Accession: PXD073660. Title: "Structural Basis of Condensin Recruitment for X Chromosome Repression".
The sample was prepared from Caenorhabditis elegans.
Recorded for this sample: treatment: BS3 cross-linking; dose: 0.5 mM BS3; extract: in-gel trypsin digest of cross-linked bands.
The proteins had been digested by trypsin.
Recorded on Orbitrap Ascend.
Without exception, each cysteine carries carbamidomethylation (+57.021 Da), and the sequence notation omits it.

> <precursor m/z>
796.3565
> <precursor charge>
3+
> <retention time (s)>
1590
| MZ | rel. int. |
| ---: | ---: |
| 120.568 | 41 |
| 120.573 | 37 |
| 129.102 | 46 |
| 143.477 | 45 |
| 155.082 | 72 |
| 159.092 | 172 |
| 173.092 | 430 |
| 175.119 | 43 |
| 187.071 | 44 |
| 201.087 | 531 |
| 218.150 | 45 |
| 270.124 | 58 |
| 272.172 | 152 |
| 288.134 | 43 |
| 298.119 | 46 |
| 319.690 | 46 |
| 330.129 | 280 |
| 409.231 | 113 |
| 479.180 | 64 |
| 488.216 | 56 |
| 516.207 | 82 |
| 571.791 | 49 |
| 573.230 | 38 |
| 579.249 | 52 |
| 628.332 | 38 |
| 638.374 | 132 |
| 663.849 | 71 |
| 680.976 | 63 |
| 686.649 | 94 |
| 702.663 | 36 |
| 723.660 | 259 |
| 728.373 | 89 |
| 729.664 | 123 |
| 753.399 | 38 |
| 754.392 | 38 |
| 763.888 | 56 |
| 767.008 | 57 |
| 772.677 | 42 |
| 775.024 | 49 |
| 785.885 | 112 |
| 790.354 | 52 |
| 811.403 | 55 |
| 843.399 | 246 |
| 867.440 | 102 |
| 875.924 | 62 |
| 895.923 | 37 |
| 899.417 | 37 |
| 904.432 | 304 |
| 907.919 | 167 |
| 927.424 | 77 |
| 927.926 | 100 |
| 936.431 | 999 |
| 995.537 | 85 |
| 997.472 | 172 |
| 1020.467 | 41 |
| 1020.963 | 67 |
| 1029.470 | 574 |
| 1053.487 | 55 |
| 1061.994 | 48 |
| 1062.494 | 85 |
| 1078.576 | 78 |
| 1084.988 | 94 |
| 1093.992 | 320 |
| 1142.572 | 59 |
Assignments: 175.119: y1; 272.172: y2; 409.231: y3; 638.374: y5; 319.690: y5++; 753.399: y6; 867.440: y7; 995.537: y8; 1142.572: y9; 571.791: y9++; 628.332: y10++; 663.849: y11++; 728.373: y12++; 785.885: y13++; 843.399: y14++; 907.919: y15++; 936.431: y16++; 1029.470: y17++; 686.649: y17+++; 1093.992: y18++; 729.664: y18+++; 772.677: y19+++; 201.087: b2; 330.129: b3; 516.207: b4; 573.230: b5; 1078.576: y9-CH4SO; 811.403: y14-CH4SO++; 875.924: y15-CH4SO++; 904.432: y16-CH4SO++; 927.424: y16-H2O++; 927.926: y16-NH3++; 997.472: y17-CH4SO++; 1020.467: y17-H2O++; 1020.963: y17-NH3++; 1061.994: y18-CH4SO++; 1084.988: y18-H2O++; 173.092: a2; 488.216: a4; 775.024: precursor-CH4SO+++; 790.354: precursor-H2O+++; 187.071: int. GE; 159.092: W immonium; 1062.494: y18-CH4SO++ iso1
Suggested sequence: AEEWGEDDEAIM[Oxidation]KNDTKHPR (prob. 99%)
Modified residues: oxidation on M12
Formula: C99H151N29O38S
Share of listed intensity explained: 85%
Backbone bonds with an ion: 18 of 19
Protein match: Condensin complex subunit dpy-26 (dpy-26, G5EGE9)
Protein positions: 505-524
Taxon: Caenorhabditis elegans
Measured neutral mass: 2386.048 Da